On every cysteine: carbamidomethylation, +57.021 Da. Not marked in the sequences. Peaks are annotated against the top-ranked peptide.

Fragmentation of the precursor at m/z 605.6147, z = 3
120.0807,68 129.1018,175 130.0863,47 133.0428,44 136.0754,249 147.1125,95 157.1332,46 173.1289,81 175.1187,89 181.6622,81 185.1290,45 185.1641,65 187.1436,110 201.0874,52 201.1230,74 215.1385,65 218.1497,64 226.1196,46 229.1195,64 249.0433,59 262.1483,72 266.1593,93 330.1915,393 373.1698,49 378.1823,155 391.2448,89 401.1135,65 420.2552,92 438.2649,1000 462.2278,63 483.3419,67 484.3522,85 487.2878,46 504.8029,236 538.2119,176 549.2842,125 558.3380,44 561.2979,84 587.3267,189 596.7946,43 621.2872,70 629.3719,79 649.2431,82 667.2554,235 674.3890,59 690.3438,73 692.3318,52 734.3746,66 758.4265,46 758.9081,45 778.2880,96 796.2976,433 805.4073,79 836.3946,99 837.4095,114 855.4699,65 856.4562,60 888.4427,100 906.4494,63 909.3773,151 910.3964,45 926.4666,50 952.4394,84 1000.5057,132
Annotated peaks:
y1: 147.11
y2: 218.15
y3: 378.18
y4: 538.21
y5: 667.26
y6: 796.30
y7: 909.38
b2: 185.13
b6: 734.37
b7: 805.41
b8: 906.45
y1-H2O: 129.10
y1-NH3: 130.09
y2-NH3: 201.12
y5-H2O: 649.24
y6-H2O: 778.29
b5-H2O: 587.33
b8-H2O: 888.44
a2: 157.13
immonium C(cam): 133.04
immonium Y: 136.08
Candidates:
* LAKEYEATLEECCAK - 99%
Elemental formula: C76H123N19O28S2
Calculated mass: 1813.8226 Da
Mass error: -0.2 ppm
Bonds covered: 10 of 14
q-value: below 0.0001
Protein match: Albumin (ALB, P02769)
Position in protein: 372-386
Protein's organism: Bos taurus
Measured neutral mass: 1813.822 Da
Order not fixed by the main ion series: L1-A2, K3-E6

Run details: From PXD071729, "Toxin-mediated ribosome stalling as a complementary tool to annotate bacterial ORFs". Sample from Mycobacterium tuberculosis H37Rv. The proteins had been digested by trypsin. Run on Orbitrap Eclipse.